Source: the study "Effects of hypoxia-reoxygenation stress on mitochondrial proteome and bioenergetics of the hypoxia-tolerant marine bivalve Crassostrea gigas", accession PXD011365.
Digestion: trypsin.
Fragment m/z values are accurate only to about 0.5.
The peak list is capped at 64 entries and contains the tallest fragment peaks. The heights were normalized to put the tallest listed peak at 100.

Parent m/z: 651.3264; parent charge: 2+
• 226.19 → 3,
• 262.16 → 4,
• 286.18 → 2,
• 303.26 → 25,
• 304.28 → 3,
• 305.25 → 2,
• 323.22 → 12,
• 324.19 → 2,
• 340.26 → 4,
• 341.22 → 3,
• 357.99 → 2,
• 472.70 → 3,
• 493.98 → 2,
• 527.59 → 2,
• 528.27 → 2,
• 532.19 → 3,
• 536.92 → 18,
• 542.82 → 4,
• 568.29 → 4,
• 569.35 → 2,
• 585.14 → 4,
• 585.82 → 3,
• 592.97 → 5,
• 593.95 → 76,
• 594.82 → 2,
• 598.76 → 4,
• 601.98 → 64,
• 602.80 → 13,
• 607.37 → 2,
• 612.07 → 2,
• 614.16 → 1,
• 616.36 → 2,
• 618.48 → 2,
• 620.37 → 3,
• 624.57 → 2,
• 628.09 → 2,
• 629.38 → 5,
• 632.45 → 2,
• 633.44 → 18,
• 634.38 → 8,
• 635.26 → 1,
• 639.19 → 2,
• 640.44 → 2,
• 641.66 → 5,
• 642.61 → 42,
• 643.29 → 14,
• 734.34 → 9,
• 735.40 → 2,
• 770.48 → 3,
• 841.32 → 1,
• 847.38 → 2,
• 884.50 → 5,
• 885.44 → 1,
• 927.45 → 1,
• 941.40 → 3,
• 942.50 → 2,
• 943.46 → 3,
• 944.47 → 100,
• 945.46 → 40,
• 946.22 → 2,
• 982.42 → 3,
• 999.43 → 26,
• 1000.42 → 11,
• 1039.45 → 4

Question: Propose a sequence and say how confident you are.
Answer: DNKPITTNDQR
Match probability: 0.99

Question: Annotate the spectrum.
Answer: [(303.26, "y2+"), (340.26, "b3-H2O+"), (472.70, "y8++"), (532.19, "y4+"), (536.92, "y9++"), (568.29, "b5+"), (569.35, "b5+ iso1"), (593.95, "y10++"), (633.44, "y5+"), (634.38, "y5+ iso1"), (642.61, "prec-H2O++"), (643.29, "prec-NH3++"), (734.34, "y6+"), (735.40, "y6+ iso1"), (770.48, "b7+"), (847.38, "y7+"), (884.50, "b8+"), (885.44, "b8+ iso1"), (944.47, "y8+"), (945.46, "y8+ iso1"), (982.42, "b9-NH3+"), (999.43, "b9+"), (1000.42, "b9+ iso1")]